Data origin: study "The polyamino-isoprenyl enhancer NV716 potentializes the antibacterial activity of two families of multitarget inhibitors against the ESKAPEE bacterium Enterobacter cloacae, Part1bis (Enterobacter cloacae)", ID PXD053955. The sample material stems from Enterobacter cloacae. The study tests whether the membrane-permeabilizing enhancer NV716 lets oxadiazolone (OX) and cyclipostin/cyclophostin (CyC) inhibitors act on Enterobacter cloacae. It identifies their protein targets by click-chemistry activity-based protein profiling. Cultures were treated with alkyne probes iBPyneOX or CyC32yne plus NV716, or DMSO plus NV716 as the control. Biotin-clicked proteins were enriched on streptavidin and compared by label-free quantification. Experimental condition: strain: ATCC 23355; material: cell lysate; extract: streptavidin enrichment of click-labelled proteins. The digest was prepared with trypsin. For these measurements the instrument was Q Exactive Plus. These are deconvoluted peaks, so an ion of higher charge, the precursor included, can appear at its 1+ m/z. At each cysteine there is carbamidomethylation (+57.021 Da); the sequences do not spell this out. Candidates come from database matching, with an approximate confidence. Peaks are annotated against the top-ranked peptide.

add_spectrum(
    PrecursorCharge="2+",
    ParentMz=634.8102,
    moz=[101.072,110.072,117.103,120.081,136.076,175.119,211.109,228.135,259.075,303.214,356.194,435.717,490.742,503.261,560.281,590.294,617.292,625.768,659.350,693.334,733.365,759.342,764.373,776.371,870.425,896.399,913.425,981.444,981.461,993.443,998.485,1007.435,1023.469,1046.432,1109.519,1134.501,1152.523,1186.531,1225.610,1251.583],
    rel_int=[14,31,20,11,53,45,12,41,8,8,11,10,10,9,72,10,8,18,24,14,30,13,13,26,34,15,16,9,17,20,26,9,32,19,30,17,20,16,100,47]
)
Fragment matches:
  175.119 y1 +R
  590.294 y4 +DEK[+43.0058]
  776.371 y5 +W
  913.425 y6 +H
  228.135 b2 +VQ
  356.194 b3 +Q
  759.342 y5-NH3
  896.399 y6-NH3
  1023.469 y7-H2O
  1152.523 y8-NH3
  211.109 b2-NH3
  101.072 imm Q
  110.072 imm H
Sequence: VQQHWDEK[+43.0058]R - weak, 45% or [+43.0058]-VQQHWDEKR - very weak, 5% or something else - weak, 50%
Positional isomers that this scan does not fully resolve.
Precursor neutral mass: 1267.606 Da